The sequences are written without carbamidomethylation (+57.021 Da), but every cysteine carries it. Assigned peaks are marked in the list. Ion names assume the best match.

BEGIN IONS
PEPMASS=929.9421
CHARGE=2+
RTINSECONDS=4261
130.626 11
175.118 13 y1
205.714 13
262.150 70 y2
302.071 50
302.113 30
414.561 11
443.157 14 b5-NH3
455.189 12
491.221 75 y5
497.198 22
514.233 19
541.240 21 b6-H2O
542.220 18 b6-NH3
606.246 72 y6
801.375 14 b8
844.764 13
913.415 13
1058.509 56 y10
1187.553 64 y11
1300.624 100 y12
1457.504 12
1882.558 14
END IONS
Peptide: SNSNGVLEEPLLN(+0.98)GGDSR (90%)
Modifications: deamidation on N13
Elemental formula: C75H123N23O32
Calculated mass: 1857.8704 Da
Cleavages seen: 7 of 17
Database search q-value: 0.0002

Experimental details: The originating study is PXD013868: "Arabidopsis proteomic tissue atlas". Biological source: Arabidopsis thaliana. The sample: strain: Columbia-0; genotype: wild type. Protease for the digest: trypsin. Peptides were fragmented with HCD and the spectra were recorded on Q Exactive HF.